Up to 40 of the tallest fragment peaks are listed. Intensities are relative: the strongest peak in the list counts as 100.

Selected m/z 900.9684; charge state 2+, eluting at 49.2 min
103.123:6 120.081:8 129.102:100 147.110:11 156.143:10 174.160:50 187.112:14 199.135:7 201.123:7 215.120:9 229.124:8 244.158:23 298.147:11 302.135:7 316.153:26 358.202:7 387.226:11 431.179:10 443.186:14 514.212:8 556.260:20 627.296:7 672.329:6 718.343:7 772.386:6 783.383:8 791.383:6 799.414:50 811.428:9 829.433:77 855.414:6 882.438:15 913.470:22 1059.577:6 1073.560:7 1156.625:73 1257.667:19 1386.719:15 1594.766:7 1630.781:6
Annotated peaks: 147.11 = y1, 799.41 = y7, 1059.58 = y9, 1156.63 = y10, 1257.67 = y11, 1386.72 = y12, 201.12 = b2, 316.15 = b3, 129.10 = y1-H2O, 627.30 = b6-H2O, 302.14 = internal-SDV, 431.18 = internal-SDVE, 556.26 = internal-PESEI, 120.08 = imm(F)
Best match: ISDVETPFLPESEIPK, probability 99%
Modified residues: none
Chemical formula: C82H129N17O28
Mass error: +1.6 ppm
Explained intensity: 50%
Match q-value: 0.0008
Order not shown by the fragments: I1-S2, F8-L9, P10-P15

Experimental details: Protein digestion was performed with trypsin.